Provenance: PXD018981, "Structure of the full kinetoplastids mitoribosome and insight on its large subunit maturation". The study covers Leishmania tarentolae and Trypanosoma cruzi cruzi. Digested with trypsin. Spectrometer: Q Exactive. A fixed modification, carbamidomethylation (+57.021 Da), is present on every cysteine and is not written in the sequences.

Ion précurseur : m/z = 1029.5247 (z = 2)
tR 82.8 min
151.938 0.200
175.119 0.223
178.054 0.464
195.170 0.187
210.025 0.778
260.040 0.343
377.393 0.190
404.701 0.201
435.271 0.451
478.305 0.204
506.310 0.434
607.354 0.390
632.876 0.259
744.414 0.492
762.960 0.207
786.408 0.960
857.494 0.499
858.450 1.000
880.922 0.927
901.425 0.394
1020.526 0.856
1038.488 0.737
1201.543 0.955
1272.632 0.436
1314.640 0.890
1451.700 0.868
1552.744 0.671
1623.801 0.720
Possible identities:
* ALLHATHLYHDAHANFAR, probability 99%
Molecular formula: C93H136N30O24
Mass error: +0.2 ppm
Share of listed intensity explained: 73%
Bonds covered: 10 of 17
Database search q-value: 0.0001
Residues the ladder does not order: A1-L3, A12-A17
Annotated peaks:
175.119	y1
786.408	y7
901.425	y8
1038.488	y9
1201.543	y10
1314.640	y11
1451.700	y12
1552.744	y13
1623.801	y14
880.922	y15++
435.271	b4
506.310	b5
607.354	b6
744.414	b7
857.494	b8
1272.632	b11
1020.526	p-H2O++